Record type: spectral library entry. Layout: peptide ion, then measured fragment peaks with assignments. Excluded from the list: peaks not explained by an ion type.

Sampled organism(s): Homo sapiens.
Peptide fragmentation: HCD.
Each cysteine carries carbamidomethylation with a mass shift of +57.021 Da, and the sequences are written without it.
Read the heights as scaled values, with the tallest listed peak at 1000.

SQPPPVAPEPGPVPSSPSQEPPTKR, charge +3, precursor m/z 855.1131
175.119;47 = y1
195.113;62 = internal PP
216.098;320 = b2
254.115;117 = internal PSS-H2O
268.167;43 = internal PVA
272.124;47 = internal PSS
294.181;23 = internal PPV
299.686;85 = y5++
313.150;50 = b3
351.202;85 = internal PGPV
391.235;65 = internal PPPV
424.255;24 = internal PPTK
442.194;23 = internal PSQE
462.273;321 = internal PPPVA
478.230;74 = internal PEPGP
520.282;227 = y9++
554.792;28 = y10-H2O++
563.799;128 = y10++
598.369;401 = y5
655.840;635 = y12++
727.409;67 = y6
745.391;25 = y14-NH3++
751.064;208 = y22+++
751.398;363 = y22+++ isotope
753.900;27 = y14++
783.415;1000 = y23+++
830.939;275 = y16++
942.508;64 = y8
943.989;148 = y18++
944.486;277 = y18++ isotope
979.509;74 = y19++
1039.560;590 = y9
1077.565;213 = y21++
1078.066;313 = y21++ isotope
1126.093;296 = y22++
1126.591;447 = y10
1174.618;278 = y23++
1213.619;97 = y11
1293.652;24 = y12-NH3
1310.672;504 = y12
Chance of being right: 99%

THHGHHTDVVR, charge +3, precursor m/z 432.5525
110.072;1000 = imm. H
158.093;98 = y1-NH3
167.093;335 = internal HG-CO
175.120;551 = y1
195.088;865 = internal HG
211.120;131 = a2
221.105;104 = b2-H2O
239.115;896 = b2
275.125;156 = internal HH
332.148;123 = internal HHG
354.694;355 = y6-H2O++
358.163;113 = b3-H2O
363.699;340 = y6++
373.257;474 = y3
376.174;118 = b3
398.869;188 = y10+++
423.223;144 = y7-H2O++
426.548;203 = parent-H2O+++
451.734;113 = y8-H2O++
460.740;250 = y8++
469.206;76 = internal HHGH
488.284;343 = y4
520.264;372 = y9-H2O++
529.270;700 = y9++
542.258;104 = a5
570.255;110 = b5
589.332;718 = y5
708.381;186 = y6-H2O
726.392;443 = y6
863.451;180 = y7
920.468;162 = y8
Chance of being right: 99%

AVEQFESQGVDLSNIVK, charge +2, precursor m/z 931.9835
120.081;119 = imm. F
129.102;87 = y1-H2O
130.086;59 = y1-NH3
143.118;349 = a2
147.113;192 = y1
171.113;350 = b2
229.119;62 = internal VE
240.098;358 = internal EQ-H2O
246.182;203 = y2
258.109;410 = internal EQ
276.134;77 = internal QF
277.118;156 = internal FE
300.155;219 = b3
315.167;98 = internal LSN
357.178;70 = internal VEQ
359.266;93 = y3
387.167;243 = internal EQF-H2O
405.178;124 = internal EQF
428.213;228 = b4
473.310;173 = y4
534.222;59 = internal EQFE
547.286;112 = a5
558.260;74 = b5-NH3
560.341;374 = y5
575.281;203 = b5
673.427;298 = y6
704.330;116 = b6
788.452;521 = y7
887.525;180 = y8
944.543;1000 = y9
1055.575;217 = y10-NH3
1072.611;170 = y10
1142.602;61 = y11-NH3
1159.634;734 = y11
1270.677;111 = y12-H2O
1271.657;78 = y12-NH3
1288.677;475 = y12
1435.741;327 = y13
1546.792;36 = y14-NH3
Chance of being right: 99%